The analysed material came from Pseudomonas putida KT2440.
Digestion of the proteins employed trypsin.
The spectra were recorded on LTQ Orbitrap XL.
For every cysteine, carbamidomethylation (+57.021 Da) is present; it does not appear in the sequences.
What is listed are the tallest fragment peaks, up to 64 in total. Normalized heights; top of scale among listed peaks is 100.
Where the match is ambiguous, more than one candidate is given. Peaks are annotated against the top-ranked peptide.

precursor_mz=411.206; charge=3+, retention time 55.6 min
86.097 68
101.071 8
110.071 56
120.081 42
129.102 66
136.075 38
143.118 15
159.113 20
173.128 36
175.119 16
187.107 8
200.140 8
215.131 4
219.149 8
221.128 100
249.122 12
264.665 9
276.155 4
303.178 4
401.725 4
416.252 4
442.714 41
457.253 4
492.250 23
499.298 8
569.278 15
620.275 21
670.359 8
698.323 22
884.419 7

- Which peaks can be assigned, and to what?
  {"y1+ +R": 175.119, "y2+ +Q": 303.178, "y4+ +HE": 569.278, "y5+ +E": 698.323, "y7+ +SV": 884.419, "y7++": 442.714, "y8++ +V": 492.250, "b2+ +TF": 249.122, "a2+": 221.128, "int VS-CO": 159.113, "int VS": 187.107, "imm Q": 101.071, "imm H": 110.071, "imm F": 120.081}

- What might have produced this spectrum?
  1. TFVSVEHEQR, 0.99